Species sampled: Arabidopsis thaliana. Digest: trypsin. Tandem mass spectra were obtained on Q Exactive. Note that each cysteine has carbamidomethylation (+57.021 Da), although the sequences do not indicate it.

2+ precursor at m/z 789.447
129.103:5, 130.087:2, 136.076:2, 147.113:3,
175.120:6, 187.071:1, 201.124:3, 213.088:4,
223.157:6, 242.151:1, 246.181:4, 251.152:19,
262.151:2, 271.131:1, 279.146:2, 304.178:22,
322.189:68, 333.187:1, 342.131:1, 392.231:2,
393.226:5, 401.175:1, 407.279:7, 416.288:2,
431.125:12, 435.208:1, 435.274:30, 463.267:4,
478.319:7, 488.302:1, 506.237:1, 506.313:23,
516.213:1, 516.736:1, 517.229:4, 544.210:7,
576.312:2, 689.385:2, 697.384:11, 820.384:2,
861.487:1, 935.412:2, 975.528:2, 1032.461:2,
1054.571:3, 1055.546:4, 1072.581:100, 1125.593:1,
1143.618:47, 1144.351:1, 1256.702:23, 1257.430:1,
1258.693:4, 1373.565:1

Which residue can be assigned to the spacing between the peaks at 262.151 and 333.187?
Measured gap 71.036 versus residue mass 71.037: a match to alanine (A).

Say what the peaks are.
175.12: y1
201.12: internal IS
223.16: internal IH-CO
251.15: internal IH
262.15: y2
304.18: b3-H2O
322.19: b3
333.19: y3
407.28: a4
435.27: b4
478.32: a5
488.30: b5-H2O
506.31: b5
576.31: y6
697.38: y14(2+)
861.49: y9
975.53: y10
1054.57: y11-H2O
1055.55: y11-NH3
1072.58: y11
1143.62: y12
1256.70: y13

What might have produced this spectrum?
AIHLAPNATISGVASR (99%)